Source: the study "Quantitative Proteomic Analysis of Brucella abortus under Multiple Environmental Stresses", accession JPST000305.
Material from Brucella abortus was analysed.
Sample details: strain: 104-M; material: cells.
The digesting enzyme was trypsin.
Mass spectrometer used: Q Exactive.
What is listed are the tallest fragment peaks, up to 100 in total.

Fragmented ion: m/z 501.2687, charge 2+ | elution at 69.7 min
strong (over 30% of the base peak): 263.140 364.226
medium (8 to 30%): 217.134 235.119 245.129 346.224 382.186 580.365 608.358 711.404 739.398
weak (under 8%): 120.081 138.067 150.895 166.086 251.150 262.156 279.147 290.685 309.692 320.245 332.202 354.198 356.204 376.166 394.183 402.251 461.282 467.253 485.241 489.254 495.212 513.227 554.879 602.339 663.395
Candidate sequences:
- LLHPFMPF - 95%
Elemental formula: C51H72N10O9S; Calculated mass: 1000.5204 Da; Error: +2.4 ppm; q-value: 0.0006; Species: Brucella abortus; Cleavage: one end was not made by the enzyme; Residues the ladder does not order: L1-P4
Peak identities:
| m/z | ion |
|---|---|
| 120.081 | imm. F |
| 166.086 | y1 |
| 235.119 | int. HP |
| 245.129 | y2-H2O |
| 251.150 | int. LH |
| 263.140 | y2 |
| 346.224 | b3-H2O |
| 382.186 | int. HPF |
| 394.183 | y3 |
| 461.282 | b4 |
| 513.227 | int. HPFM |
| 580.365 | a5 |
| 608.358 | b5 |
| 711.404 | a6 |
| 739.398 | b6 |